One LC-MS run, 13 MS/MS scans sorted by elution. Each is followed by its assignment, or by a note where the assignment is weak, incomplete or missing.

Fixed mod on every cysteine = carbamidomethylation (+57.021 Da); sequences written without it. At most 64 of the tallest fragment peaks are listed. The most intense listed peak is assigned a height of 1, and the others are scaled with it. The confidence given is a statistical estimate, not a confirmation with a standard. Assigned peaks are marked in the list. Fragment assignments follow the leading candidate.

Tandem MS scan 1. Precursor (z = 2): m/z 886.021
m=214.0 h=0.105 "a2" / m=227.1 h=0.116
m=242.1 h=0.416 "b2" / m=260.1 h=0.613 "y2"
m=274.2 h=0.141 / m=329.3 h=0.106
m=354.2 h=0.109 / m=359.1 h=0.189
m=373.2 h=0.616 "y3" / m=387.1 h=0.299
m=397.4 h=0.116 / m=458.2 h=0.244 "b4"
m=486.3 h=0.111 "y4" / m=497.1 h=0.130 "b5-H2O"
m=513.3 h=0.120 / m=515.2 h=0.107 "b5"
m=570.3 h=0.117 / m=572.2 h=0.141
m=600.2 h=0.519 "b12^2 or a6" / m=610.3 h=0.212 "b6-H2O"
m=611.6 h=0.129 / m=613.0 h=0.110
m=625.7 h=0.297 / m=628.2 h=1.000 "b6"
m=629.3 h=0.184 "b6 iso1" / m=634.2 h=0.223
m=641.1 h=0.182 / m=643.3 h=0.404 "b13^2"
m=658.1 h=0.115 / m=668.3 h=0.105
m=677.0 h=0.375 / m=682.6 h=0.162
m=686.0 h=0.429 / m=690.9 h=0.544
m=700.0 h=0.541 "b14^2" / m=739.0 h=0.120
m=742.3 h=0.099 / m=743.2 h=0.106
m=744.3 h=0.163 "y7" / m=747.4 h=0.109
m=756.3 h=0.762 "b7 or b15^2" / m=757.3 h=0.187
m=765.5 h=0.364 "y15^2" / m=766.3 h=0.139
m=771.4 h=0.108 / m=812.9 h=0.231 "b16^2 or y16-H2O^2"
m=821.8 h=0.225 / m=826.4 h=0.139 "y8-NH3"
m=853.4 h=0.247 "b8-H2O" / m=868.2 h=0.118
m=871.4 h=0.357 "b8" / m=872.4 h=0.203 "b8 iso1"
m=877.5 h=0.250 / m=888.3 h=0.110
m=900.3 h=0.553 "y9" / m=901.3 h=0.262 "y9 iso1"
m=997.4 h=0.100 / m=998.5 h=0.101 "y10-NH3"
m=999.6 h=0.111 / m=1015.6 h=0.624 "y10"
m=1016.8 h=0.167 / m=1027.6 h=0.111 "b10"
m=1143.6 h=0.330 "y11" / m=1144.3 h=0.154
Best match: KLSEGIKN[+0.9840]GVGNSILIK
How sure: near certain
Order taken from the database: K1-L2, S3-E4, G9-V10, G11-S13, I16-K17

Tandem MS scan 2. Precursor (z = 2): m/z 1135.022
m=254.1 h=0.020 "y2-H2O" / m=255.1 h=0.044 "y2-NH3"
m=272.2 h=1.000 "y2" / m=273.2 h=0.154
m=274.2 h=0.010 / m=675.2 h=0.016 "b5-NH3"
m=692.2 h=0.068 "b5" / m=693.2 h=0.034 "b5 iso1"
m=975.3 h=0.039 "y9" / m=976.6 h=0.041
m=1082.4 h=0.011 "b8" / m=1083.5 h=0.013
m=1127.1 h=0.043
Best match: RFICDIYNPDGTPFEGDPR
How sure: toss-up

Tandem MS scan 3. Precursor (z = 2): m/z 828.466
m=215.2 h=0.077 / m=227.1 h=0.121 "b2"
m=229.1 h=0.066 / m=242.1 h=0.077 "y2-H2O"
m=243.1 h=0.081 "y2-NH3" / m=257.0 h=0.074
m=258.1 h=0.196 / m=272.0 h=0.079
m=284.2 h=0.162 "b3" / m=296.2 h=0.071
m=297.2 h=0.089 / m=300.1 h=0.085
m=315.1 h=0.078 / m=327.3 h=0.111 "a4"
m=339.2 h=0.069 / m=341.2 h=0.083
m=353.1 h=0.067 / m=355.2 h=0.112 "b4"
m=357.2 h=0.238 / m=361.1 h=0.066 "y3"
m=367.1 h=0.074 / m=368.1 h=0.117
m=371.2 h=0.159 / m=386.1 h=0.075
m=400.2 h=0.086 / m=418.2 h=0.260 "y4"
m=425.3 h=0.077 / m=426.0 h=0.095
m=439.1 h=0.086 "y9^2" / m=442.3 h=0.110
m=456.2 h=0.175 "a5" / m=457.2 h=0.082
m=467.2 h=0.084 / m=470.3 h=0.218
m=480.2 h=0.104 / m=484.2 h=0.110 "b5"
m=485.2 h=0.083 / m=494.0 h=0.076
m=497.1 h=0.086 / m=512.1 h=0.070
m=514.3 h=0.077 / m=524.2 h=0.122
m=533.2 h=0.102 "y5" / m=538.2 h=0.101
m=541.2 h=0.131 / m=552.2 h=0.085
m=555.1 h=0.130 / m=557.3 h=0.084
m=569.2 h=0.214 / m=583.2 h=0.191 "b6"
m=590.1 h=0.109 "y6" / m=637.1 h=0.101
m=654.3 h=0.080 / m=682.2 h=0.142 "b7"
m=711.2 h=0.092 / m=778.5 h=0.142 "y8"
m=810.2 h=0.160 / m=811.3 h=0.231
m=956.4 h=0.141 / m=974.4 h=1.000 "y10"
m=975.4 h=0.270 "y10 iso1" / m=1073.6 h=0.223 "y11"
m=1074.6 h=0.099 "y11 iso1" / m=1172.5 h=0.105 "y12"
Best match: LLGAEVVPVTSGN[+0.9840]GTLK
How sure: near certain
Order taken from the database: T10-S11, T15-K17

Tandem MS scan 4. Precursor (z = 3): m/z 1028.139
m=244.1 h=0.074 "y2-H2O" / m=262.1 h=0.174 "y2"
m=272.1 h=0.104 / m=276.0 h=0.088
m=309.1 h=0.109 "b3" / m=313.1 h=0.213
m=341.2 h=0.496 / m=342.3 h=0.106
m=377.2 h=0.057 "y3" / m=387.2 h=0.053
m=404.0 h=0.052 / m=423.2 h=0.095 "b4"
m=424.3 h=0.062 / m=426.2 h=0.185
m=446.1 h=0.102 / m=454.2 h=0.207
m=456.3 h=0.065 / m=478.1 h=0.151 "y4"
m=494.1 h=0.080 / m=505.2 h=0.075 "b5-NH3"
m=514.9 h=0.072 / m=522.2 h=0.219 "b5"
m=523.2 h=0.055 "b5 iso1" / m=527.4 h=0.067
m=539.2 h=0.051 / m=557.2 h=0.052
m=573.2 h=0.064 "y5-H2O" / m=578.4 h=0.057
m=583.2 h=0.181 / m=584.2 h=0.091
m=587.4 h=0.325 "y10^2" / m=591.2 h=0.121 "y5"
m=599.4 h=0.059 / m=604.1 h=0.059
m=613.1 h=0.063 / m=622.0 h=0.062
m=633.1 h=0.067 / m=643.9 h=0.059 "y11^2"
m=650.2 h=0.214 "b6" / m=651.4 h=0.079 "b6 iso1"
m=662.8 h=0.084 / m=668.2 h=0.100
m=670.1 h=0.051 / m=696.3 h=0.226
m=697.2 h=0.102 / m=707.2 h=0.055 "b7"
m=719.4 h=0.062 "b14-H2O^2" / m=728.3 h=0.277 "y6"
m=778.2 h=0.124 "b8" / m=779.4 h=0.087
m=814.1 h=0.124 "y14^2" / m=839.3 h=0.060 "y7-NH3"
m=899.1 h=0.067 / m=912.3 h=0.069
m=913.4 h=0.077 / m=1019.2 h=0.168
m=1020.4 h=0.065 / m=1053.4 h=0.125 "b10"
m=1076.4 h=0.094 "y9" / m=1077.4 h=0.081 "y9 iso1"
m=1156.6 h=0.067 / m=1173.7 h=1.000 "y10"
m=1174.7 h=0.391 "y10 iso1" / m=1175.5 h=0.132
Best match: GHNNVQGACDMGTLPGWLPGYQHITDDK with an M+1 precursor
How sure: near certain
Order taken from the database: G1-N3, C9-D10, M11-L14, P15-W17, G20-Q22, D27-K28

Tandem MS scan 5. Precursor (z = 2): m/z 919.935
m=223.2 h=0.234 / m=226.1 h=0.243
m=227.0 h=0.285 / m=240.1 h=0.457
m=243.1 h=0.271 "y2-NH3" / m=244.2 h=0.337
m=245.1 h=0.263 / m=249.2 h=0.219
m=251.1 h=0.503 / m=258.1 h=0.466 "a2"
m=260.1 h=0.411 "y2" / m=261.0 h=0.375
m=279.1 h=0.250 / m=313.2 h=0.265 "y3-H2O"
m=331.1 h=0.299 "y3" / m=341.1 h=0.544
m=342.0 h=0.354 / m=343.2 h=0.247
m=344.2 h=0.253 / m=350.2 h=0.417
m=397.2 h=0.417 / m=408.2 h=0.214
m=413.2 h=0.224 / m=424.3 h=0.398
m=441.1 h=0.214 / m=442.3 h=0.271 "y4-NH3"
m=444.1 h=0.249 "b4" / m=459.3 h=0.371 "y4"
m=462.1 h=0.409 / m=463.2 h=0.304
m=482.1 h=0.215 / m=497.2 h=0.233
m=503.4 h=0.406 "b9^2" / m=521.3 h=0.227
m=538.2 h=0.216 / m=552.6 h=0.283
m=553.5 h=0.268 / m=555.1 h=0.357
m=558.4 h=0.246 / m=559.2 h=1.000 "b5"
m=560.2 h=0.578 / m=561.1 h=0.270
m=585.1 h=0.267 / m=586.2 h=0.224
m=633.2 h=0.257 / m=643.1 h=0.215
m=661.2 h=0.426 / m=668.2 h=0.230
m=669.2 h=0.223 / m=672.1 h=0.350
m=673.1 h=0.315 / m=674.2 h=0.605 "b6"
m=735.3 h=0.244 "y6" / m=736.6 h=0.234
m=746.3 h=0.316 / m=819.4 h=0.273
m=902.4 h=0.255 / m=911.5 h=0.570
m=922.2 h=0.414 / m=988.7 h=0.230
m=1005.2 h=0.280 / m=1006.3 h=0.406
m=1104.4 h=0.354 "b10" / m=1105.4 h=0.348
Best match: ERTGN[+0.9840]DAMEVFEQALK
How sure: very likely
Order taken from the database: E1-G4, A7-E9, F11-E12, L15-K16

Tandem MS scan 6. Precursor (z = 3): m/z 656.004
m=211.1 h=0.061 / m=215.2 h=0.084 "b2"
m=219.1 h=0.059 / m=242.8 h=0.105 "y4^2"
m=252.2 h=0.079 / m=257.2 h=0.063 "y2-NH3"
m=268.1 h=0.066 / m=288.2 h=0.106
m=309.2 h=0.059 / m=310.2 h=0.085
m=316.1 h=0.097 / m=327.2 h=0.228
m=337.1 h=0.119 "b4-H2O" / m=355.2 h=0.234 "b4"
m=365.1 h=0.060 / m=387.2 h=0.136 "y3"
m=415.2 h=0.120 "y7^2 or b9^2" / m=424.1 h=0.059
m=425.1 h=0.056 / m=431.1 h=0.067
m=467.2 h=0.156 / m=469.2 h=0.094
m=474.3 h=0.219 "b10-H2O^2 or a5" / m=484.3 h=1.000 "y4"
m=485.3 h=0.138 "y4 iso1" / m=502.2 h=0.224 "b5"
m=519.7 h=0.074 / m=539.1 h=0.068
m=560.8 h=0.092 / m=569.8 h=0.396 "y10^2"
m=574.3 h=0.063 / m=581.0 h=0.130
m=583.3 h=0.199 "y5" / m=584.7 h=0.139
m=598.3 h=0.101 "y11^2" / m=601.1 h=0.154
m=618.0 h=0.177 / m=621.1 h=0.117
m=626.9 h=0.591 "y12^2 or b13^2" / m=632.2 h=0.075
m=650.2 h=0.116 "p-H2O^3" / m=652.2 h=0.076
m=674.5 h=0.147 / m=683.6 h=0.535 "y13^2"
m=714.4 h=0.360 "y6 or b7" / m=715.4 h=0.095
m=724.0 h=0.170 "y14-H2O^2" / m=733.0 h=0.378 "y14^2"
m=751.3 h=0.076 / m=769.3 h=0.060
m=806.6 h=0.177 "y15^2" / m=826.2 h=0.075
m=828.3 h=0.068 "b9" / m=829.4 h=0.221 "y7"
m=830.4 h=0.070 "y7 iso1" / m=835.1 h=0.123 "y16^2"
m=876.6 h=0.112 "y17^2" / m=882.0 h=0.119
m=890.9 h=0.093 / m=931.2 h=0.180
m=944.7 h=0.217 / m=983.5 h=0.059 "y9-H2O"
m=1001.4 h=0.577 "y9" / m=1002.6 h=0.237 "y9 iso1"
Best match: DVT[-18.0106]GFVLGGHGDDMVPLVR
How sure: likely
Close rivals: D[-18.0106]VTGFVLGGHGDDMVPLVR (long shot)
Positional isomers that this scan does not fully resolve.

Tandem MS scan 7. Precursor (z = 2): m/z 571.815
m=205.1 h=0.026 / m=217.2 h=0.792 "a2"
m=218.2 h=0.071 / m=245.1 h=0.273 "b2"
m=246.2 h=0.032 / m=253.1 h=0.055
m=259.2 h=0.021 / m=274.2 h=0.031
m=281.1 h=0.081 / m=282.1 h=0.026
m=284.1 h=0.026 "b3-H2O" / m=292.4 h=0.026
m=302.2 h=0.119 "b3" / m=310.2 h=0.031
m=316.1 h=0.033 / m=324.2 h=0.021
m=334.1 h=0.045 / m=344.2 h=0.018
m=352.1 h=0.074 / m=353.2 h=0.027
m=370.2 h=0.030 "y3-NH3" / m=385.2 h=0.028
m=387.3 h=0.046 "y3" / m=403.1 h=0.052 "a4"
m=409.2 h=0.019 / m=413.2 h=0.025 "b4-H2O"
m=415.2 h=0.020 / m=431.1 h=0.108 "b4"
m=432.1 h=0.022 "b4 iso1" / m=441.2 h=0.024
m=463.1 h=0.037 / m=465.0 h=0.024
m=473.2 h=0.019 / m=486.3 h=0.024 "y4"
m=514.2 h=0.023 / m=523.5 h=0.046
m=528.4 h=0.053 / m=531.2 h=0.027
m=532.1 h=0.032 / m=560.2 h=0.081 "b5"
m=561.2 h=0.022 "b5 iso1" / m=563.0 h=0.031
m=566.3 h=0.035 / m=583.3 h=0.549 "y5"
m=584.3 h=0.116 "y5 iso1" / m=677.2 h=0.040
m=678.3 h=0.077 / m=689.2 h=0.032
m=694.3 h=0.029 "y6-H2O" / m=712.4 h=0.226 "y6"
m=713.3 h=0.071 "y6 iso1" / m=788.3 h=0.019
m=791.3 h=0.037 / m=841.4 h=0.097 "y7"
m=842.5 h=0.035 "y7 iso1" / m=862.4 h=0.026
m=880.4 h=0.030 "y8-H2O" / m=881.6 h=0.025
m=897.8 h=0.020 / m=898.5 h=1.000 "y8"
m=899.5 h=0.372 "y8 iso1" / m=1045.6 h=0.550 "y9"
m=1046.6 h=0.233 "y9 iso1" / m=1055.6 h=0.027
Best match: PFGEEPVLVR
How sure: near certain
Order taken from the database: L8-R10

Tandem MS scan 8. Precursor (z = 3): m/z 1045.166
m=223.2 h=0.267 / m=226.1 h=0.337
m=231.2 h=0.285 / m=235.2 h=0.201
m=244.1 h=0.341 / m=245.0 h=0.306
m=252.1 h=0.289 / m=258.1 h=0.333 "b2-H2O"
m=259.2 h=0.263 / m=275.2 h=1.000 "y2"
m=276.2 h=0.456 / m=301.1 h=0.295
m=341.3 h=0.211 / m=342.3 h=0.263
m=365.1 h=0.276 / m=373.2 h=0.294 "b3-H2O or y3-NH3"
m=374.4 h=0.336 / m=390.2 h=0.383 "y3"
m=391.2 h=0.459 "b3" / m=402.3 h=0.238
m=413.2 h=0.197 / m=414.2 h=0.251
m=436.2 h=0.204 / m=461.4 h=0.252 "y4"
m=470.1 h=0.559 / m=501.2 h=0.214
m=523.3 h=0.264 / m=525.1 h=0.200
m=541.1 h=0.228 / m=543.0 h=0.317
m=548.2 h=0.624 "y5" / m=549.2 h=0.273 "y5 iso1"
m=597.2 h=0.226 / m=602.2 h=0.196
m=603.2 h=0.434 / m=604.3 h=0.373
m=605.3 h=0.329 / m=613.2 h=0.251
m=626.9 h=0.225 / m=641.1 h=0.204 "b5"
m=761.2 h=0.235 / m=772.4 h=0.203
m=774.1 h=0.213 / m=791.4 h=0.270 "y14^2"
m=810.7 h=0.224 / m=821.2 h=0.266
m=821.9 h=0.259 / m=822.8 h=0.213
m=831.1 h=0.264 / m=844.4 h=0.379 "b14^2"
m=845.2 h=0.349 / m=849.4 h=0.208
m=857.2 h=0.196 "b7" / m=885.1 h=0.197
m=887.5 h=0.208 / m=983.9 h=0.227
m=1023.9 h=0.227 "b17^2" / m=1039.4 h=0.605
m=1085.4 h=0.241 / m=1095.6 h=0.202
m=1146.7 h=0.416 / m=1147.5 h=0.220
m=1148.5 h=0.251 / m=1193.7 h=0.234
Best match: KFDSYSEYFGVINHIMDSTSYVSADKK with an M+2 precursor
How sure: near certain
Order taken from the database: K1-D3, S4-Y5, S6-E7, Y8-N13, I15-D17, S18-V22

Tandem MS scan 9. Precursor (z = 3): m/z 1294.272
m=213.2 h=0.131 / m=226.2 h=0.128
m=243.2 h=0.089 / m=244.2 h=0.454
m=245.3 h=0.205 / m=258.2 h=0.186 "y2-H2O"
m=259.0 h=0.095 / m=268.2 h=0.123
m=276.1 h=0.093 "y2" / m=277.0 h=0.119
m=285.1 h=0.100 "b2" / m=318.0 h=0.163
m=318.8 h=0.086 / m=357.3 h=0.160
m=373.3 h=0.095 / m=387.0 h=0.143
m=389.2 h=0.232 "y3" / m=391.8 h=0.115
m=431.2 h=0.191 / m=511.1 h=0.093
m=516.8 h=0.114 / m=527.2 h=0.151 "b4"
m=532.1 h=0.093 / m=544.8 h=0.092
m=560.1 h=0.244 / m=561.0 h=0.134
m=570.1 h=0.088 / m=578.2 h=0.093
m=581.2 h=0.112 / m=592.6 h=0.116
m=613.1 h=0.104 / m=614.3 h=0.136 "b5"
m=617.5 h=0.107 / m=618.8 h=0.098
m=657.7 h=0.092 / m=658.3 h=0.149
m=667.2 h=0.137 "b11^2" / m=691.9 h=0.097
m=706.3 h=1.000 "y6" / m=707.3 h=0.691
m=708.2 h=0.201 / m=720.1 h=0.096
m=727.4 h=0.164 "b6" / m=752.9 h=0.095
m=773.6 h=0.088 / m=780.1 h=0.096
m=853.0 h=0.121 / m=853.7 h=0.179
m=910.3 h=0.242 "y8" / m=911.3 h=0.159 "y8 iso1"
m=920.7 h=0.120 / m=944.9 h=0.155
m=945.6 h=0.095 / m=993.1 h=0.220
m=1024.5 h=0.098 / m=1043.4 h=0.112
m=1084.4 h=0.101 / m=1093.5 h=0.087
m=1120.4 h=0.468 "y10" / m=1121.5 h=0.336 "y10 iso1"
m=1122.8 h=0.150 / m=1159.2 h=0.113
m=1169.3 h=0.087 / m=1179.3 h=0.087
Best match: QRIESLM[+15.9949]DEQSFEEFNQGMLSENPLGFPGYLEK with an M+2 precursor
How sure: toss-up
Close rivals: QRIESLMDEQSFEEFNQGM[+15.9949]LSENPLGFPGYLEK with an M+2 precursor (long shot); QRIESLM[+15.9949]DEQSFEEFN[+0.9840]QGMLSENPLGFPGYLEK with an M+1 precursor (long shot)

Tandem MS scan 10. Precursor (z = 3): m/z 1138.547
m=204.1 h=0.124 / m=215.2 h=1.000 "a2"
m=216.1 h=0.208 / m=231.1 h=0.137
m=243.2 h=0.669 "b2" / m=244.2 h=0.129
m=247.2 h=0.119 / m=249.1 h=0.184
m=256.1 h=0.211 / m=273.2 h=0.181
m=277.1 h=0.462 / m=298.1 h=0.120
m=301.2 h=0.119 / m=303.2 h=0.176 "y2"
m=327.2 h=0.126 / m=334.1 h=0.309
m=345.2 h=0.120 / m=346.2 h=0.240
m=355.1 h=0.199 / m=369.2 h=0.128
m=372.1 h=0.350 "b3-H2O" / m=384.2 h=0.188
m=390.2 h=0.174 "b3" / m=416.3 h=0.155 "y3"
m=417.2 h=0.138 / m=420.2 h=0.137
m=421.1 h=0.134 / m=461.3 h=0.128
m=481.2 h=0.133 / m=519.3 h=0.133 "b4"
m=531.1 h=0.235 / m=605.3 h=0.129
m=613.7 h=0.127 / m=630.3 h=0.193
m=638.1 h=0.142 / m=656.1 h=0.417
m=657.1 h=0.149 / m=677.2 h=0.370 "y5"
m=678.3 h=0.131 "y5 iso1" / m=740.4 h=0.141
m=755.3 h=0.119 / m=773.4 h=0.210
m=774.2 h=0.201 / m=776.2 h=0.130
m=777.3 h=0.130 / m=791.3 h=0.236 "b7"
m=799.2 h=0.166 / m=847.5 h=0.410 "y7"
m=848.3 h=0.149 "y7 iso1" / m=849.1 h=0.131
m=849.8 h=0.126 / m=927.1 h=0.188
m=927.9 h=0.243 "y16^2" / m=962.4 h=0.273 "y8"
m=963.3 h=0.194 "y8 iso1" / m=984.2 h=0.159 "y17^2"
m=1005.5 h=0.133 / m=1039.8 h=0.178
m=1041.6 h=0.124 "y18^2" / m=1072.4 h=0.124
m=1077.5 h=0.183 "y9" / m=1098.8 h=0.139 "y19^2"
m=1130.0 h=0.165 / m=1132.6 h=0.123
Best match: EIFEGNTPLSENDIGVTEDQFDDAVNFLKR with an M+1 precursor
How sure: very likely
Order taken from the database: E1-I2, G5-T7, P8-E11, G15-F21, A24-V25, N26-F27, K29-R30

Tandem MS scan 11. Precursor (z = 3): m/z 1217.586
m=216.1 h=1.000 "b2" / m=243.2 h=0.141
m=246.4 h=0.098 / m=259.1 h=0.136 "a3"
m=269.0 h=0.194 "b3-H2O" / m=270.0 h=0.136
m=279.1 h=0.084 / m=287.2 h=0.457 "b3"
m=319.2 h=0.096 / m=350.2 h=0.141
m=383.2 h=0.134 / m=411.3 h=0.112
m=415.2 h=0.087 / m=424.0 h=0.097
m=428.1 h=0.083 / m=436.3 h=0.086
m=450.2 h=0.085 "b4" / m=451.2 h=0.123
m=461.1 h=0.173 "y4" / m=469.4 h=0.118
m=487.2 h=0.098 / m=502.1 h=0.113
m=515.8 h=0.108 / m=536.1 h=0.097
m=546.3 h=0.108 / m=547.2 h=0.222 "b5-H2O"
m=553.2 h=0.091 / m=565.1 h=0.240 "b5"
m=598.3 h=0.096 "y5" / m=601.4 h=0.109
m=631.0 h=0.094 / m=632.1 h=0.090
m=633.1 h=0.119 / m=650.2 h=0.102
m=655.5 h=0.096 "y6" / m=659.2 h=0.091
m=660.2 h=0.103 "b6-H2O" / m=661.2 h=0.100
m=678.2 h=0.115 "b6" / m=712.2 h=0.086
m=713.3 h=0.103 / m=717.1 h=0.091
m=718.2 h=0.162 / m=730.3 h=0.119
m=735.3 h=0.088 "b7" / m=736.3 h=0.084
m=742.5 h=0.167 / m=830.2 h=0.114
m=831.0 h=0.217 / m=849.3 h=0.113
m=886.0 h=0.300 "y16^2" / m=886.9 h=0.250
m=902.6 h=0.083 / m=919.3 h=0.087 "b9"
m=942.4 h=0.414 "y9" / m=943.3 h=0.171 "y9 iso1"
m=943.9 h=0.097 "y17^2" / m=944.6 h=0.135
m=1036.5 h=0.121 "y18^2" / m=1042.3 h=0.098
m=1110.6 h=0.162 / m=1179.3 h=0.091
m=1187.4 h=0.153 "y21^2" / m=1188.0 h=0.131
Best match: NTAYDLGIALEDMAVWDPM[+15.9949]KDELVAESGHTNVK with an M+2 precursor
How sure: near certain
Order taken from the database: N1-T2, I8-A9, L10-D12, M13-V15, P18-V24, A25-S27, T30-K33

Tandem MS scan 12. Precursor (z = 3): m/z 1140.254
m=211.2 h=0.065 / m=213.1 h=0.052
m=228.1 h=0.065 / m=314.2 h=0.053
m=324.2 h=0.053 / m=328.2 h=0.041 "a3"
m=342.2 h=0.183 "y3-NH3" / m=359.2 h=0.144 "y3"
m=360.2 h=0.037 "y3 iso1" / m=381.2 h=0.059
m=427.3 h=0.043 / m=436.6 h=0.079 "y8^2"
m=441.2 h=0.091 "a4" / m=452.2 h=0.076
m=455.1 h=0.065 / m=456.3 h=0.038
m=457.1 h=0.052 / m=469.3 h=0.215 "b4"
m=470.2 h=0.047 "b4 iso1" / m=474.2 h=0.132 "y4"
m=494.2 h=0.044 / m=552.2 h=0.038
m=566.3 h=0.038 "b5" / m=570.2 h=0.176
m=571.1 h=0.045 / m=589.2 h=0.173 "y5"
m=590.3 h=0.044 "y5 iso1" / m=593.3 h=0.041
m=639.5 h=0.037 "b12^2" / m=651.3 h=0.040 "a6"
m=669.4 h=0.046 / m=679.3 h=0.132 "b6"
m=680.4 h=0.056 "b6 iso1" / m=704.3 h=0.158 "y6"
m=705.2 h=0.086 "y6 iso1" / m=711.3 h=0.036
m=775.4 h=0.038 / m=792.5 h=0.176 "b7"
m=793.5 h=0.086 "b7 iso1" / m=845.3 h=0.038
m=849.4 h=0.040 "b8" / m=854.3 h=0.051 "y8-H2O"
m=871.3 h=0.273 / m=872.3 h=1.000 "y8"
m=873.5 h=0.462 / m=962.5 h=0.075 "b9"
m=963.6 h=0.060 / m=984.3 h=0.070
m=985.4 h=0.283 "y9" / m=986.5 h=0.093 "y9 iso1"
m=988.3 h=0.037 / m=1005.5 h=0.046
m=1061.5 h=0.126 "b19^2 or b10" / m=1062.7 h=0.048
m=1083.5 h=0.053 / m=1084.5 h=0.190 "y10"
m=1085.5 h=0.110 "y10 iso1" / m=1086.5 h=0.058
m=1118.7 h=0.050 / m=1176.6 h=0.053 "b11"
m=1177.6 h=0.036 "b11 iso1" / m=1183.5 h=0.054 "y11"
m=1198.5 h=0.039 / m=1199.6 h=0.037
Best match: KLNIPIIGIVDTNCDPDEIDVVIPAN[+0.9840]DDAIR
How sure: very likely
Order taken from the database: K1-I4, V10-D11, N13-D20, P24-A25, A29-R31

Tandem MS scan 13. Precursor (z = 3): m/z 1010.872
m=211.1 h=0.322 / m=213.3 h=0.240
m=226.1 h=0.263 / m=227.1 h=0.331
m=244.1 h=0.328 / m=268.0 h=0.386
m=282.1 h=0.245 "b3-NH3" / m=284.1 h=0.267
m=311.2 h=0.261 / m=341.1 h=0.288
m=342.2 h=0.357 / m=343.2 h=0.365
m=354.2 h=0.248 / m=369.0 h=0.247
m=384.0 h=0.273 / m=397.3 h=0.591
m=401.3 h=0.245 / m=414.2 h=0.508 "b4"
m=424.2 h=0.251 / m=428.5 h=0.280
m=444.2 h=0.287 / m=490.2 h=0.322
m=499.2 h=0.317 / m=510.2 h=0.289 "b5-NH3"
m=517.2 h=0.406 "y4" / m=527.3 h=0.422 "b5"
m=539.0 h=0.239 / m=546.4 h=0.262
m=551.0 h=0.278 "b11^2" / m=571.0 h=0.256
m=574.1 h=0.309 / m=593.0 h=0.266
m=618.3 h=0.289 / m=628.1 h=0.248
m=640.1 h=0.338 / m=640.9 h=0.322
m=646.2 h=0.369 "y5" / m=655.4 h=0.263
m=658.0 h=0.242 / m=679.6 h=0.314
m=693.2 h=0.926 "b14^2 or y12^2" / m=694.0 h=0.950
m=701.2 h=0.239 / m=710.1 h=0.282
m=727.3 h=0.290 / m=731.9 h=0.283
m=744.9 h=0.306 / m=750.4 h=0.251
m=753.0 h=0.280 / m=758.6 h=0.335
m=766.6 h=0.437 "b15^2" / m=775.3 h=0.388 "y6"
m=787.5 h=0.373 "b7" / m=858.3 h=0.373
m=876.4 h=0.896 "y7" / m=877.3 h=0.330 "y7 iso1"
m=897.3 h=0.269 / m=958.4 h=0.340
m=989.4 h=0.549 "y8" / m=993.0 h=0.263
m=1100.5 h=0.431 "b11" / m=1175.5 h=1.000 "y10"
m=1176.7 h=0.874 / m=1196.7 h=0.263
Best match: GKLDILFANAGIGNFLPLGEITEEQVDR with an M+1 precursor
How sure: near certain
Order taken from the database: G1-D4, L6-F7, A8-G11, I12-F15, L16-L18, G19-E20, Q25-R28

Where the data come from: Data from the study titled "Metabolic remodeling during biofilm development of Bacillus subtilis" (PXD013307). Sample organism: Bacillus subtilis subsp. subtilis NCIB 3610 = ATCC 6051 = DSM 10. Sample details: strain: NCIB 3610; material: pellicle biofilm cells; time: 28 h. Digest: trypsin. How were the ions fragmented? By HCD. MS2 resolution: low (0.5 m/z tolerance).